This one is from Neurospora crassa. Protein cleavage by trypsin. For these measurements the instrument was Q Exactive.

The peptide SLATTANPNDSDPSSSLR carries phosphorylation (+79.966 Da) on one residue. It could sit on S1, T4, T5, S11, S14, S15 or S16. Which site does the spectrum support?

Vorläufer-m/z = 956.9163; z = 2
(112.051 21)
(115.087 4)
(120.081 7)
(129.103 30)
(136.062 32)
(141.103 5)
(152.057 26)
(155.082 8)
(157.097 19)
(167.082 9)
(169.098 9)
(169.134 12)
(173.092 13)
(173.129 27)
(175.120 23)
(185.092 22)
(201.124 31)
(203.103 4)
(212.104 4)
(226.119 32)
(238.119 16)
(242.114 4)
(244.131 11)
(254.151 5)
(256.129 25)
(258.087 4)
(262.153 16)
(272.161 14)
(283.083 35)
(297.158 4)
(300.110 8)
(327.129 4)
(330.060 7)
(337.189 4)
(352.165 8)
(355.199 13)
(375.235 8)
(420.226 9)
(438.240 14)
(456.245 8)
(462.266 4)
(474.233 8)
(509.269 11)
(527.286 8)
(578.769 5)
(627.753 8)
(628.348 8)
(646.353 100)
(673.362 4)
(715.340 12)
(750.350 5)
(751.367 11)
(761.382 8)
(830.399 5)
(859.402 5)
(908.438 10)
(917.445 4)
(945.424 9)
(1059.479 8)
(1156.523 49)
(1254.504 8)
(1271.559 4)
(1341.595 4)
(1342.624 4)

SLATTANPNDS[Phospho]DPSSSLR, modified at S11. S11 fits y6+ at 646.353 and y7+ at 761.382; the alternative, S14, fails to. Localization to S11 is in line with y4+ at 462.266, y6+ at 646.353 and y7+ at 761.382; localization to S15 is not. The assignment to S11 agrees with y3+ at 375.235, y6+ at 646.353 and y7+ at 761.382, while the assignment to S16 does not.

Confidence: 0.99
Interpreted peaks: internal AT-H2O 155.082 | internal PS-CO 157.097 | internal PS-H2O 167.082 | internal AT 173.092 | a2+ 173.129 | y1+ 175.120 | internal PS 185.092 | b2+ 201.124 | internal TT 203.103 | internal NP 212.104 | b3-H2O+ 254.151 | b3+ 272.161 | internal PND 327.129 | b4-H2O+ 355.199 | y3+ 375.235 | b5-H2O+ 456.245 | y4+ 462.266 | b6-H2O+ 527.286 | y11-H3PO4++ 578.769 | y11++ 627.753 | y6-H2O+ 628.348 | y6+ 646.353 | y7+ 761.382 | y8-H3PO4+ 830.399 | y9-H3PO4+ 945.424 | y10-H3PO4+ 1059.479 | y11-H3PO4+ 1156.523 | y11+ 1254.504 | y13-H3PO4+ 1341.595